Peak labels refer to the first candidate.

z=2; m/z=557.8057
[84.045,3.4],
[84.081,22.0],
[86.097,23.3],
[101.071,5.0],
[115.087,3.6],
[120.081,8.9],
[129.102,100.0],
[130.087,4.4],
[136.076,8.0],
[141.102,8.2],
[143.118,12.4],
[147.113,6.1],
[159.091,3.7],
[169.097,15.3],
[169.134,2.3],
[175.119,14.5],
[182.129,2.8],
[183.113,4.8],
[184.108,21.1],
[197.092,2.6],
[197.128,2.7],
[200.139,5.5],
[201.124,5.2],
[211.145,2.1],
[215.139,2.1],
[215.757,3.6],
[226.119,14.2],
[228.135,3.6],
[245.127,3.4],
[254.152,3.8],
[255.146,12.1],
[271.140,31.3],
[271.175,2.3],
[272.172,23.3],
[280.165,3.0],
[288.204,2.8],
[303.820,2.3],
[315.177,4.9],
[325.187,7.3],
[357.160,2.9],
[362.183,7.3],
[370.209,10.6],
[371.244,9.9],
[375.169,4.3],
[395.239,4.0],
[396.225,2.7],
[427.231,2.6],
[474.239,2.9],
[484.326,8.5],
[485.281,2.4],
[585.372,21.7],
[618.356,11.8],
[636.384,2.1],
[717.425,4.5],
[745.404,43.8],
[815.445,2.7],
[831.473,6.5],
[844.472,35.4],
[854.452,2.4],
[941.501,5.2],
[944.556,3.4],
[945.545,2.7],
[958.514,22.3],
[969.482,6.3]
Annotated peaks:
86.097 → imm. L/I
129.102 → a1
169.134 → int. VP-CO
175.119 → y1
197.128 → int. VP
215.139 → int. TL
255.146 → y2-NH3
271.140 → b2
272.172 → y2
357.160 → int. C(+57.02)TL-H2O
370.209 → b3
371.244 → y3
375.169 → int. C(+57.02)TL
474.239 → int. VC(+57.02)TL
484.326 → y4
585.372 → y5
745.404 → y6
844.472 → y7
958.514 → y8
Call: (+57.02)-VNVC(+57.02)TLVPR
Confidence: 85%
Could also be: something else 15%
Elemental formula: C47H83N15O14S; Theoretical neutral mass: 1113.5965 Da; Precursor error: +0.3 ppm; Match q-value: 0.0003; Measured neutral mass: 1113.597 Da; Order not shown by the fragments: none

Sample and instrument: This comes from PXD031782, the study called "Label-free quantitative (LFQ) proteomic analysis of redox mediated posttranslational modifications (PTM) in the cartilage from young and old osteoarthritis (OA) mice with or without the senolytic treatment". Sample origin: Mus musculus. The study asks whether intra-articular senolytic treatment (UBX0101, a p53/MDM2 interaction inhibitor) changes oxidative post-translational modifications (advanced glycation and lipoxidation end products) and protein abundance in knee joint cartilage of young and aged mice with surgically induced osteoarthritis. Young (10 week) and aged (19 month) male mice received anterior cruciate ligament transection and then vehicle or UBX0101 injections, and cartilage proteins were analysed by label-free proteomics. Sample details: strain: C57BL/6; material: knee joint cartilage; health: osteoarthritis (anterior cruciate ligament transection). The digesting enzyme was trypsin. Spectrometer: Q Exactive HF.